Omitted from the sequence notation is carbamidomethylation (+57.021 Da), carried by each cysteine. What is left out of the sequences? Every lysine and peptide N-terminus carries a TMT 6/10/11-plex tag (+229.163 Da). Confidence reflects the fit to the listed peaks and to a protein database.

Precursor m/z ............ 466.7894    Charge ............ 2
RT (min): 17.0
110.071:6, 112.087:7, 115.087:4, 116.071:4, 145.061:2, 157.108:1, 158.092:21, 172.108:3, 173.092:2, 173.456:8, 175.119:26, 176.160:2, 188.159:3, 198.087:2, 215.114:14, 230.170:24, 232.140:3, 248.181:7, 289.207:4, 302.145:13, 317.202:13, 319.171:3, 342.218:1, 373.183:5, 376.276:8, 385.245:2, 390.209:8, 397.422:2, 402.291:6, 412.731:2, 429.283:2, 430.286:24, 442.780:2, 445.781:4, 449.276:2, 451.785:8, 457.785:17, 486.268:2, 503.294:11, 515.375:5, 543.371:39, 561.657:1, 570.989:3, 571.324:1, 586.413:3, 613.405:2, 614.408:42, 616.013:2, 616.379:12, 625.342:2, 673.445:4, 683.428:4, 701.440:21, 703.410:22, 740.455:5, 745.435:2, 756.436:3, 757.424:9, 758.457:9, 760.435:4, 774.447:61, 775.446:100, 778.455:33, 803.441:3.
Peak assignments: 175.12 (y1); 232.14 (y2); 319.17 (y3); 390.21 (y4); 503.29 (y5); 616.38 (y6); 317.20 (b1); 430.29 (b2); 543.37 (b3); 614.41 (b4); 701.44 (b5); 758.46 (b6); 157.11 (y1-H2O); 158.09 (y1-NH3); 215.11 (y2-NH3); 302.15 (y3-NH3); 373.18 (y4-NH3); 486.27 (y5-NH3); 683.43 (b5-H2O); 740.46 (b6-H2O); 289.21 (a1); 402.29 (a2); 515.38 (a3); 586.41 (a4); 673.45 (a5); 457.79 (prec-H2O++); 145.06 (internal SG); 385.25 (internal LLAS); 112.09 (imm. R-NH3); 230.17 (cleaved tag)
Potential peptides:
1) SLLASGR [very high, 99%]
Elemental formula: C37[13C]4H74N11[15N]O12 | Precursor error: -1.2 ppm | Share of listed intensity explained: 52%

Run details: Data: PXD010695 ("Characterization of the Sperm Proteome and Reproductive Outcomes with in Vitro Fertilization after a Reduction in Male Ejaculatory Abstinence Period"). Biological source: Homo sapiens. Experimental condition: material: sperm from semen; clinical group: normal. Enzyme: trypsin. Instrument = Orbitrap Fusion; fragmentation = HCD.